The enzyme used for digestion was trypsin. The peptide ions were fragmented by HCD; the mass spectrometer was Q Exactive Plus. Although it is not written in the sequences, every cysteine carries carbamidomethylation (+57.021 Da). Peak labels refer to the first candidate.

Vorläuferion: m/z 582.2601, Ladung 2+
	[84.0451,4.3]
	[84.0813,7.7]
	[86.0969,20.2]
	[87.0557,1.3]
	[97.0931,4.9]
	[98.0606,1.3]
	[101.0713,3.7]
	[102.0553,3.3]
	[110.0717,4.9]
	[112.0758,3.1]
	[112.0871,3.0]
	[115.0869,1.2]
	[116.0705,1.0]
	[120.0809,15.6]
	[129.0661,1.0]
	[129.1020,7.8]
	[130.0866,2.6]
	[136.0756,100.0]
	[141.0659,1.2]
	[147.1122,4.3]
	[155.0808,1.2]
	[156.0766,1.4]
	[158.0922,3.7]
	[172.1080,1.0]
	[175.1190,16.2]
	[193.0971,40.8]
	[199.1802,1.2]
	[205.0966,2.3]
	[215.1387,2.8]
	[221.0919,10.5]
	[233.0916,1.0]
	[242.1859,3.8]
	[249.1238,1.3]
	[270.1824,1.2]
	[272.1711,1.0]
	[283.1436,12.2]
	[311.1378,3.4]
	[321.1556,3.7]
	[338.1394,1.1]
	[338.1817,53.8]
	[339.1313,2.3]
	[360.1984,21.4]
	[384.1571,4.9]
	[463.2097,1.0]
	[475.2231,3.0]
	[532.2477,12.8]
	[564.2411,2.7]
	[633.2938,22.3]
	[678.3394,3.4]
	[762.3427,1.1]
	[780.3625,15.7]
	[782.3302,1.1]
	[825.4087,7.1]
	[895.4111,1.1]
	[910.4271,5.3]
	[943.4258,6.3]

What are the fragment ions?
internal GA-CO 101.0713, immonium R-NH3 112.0871, immonium F 120.0809, internal GA 129.0661, immonium Y 136.0756, y1-NH3 158.0922, y1 175.1190, a2 193.0971, b2 221.0919, internal FT 249.1238, internal YF-CO 283.1436, internal YF 311.1378, y4 360.1984, b3 384.1571, y9-H2O++ 463.2097, y5 475.2231, y6 532.2477, y7 633.2938, y8 780.3625, y9 943.4258

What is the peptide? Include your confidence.
GYYFTGDGAGR [0.99]

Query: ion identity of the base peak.
You are looking at immonium Y at m/z 136.0756, which corresponds to the immonium ion of tyrosine.